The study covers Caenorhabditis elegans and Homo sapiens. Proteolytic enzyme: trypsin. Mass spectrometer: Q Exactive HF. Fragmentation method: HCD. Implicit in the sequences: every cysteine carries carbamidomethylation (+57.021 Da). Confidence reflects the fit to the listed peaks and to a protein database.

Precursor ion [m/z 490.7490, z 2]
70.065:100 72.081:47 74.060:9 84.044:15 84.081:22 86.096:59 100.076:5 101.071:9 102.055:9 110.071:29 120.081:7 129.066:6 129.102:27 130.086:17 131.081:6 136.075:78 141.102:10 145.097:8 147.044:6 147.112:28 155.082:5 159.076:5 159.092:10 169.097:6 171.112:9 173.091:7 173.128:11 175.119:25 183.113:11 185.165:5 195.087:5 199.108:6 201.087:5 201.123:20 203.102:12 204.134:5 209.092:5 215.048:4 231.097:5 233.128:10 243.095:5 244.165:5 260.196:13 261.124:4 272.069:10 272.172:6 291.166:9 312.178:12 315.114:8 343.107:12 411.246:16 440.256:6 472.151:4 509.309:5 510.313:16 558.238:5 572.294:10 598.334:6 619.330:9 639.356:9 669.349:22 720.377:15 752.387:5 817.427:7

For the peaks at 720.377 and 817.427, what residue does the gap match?
Subtraction gives 97.050, which matches the residue mass of proline (P) (97.053).

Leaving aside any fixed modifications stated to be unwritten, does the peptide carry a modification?
No reportable modification.

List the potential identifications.
1) YPTTEELK (confidence 99%)

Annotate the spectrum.
70.065 [immonium P], 74.060 [immonium T], 84.044 [immonium E-H2O], 84.081 [immonium K-NH3], 86.096 [immonium L/I], 102.055 [immonium E], 129.102 [y1-H2O], 130.086 [y1-NH3], 136.075 [immonium Y], 147.112 [y1], 233.128 [a2], 260.196 [y2], 261.124 [b2], 558.238 [int. PTTEE], 619.330 [y5], 720.377 [y6], 817.427 [y7]

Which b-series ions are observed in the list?
b2.

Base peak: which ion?
The ion observed at m/z 70.065 is immonium P. It represents the immonium ion of proline.

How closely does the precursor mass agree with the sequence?
We calculate m/z 490.7504, so the error is -2.8 ppm.

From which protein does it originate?
Nesprin-2 (SYNE2, Q8WXH0, Homo sapiens), residues 4492 to 4499.